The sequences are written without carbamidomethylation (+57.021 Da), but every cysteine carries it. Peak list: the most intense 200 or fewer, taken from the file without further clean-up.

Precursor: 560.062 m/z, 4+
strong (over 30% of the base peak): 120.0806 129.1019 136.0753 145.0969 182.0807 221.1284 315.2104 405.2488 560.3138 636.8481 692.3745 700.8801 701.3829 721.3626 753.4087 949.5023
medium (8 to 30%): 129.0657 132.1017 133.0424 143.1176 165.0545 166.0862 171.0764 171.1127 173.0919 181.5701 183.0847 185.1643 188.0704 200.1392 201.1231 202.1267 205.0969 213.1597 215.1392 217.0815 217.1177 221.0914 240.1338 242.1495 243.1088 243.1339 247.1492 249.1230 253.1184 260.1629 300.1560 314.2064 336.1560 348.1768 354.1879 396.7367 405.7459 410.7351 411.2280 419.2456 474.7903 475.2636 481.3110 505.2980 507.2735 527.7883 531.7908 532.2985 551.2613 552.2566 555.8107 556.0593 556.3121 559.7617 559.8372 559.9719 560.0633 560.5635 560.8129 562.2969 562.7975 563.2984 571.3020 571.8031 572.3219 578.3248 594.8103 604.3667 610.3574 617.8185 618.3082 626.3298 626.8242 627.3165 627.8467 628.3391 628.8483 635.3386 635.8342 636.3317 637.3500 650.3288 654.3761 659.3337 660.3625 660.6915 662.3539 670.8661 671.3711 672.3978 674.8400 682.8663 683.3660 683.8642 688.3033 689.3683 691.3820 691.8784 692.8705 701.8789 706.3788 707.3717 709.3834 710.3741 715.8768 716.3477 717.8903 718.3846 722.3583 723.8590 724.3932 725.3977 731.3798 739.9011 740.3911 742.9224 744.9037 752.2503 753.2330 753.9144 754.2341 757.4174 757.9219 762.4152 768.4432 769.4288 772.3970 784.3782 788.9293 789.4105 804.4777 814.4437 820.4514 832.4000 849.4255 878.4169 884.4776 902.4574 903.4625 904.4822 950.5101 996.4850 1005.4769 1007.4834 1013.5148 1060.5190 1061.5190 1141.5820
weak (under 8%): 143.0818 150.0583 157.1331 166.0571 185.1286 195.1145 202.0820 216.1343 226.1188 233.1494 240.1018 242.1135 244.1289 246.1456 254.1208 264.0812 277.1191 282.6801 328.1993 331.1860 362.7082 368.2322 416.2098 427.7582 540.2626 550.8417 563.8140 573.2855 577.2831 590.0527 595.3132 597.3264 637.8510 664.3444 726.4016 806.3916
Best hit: [Gln->pyro-Glu]-QKKIENLQEQLRDKDKQL
How sure: high
Next best: none close
Intensity explained: 22% | Cleavages seen: 10 of 17 | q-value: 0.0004 | Source protein: ERC protein 2 (ERC2, O15083) | Taxon: Homo sapiens | Observed mass: 2236.219 Da
Annotation: 132.1017: y1; 240.1338: b2; 242.1495: y2-H2O; 243.1339: y2-NH3; 260.1629: y2; 354.1879: b6-NH3²⁺; 362.7082: b6²⁺; 368.2322: b3; 410.7351: b7-NH3²⁺; 419.2456: b7²⁺; 481.3110: b4; 555.8107: precursor-NH3⁴⁺; 556.0593: precursor-NH3⁴⁺+i; 556.3121: precursor-NH3⁴⁺+2i; 560.0633: precursor⁴⁺; 563.8140: y9-NH3²⁺; 572.3219: y9²⁺; 610.3574: b5; 627.8467: y10-H2O²⁺; 628.3391: y10-NH3²⁺; 636.8481: y10²⁺; 637.3500: y10²⁺+i; 637.8510: y10²⁺+2i; 691.8784: y11-H2O²⁺; 692.3745: y11-NH3²⁺; 692.8705: y11-NH3²⁺+i; 700.8801: y11²⁺; 701.3829: y11²⁺+i; 701.8789: y11²⁺+2i; 706.3788: b6-H2O; 707.3717: b6-NH3; 724.3932: b6; 725.3977: b6+i; 726.4016: b6+2i; 757.4174: y12²⁺; 757.9219: y12²⁺+i; 814.4437: y13²⁺; 820.4514: b7-NH3; 884.4776: y7-H2O

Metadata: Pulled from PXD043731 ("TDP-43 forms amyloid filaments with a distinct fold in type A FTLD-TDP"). This one is from Homo sapiens. Enzymatic digestion was performed using chymotrypsin. Instrument: Orbitrap Eclipse (fragmentation by HCD).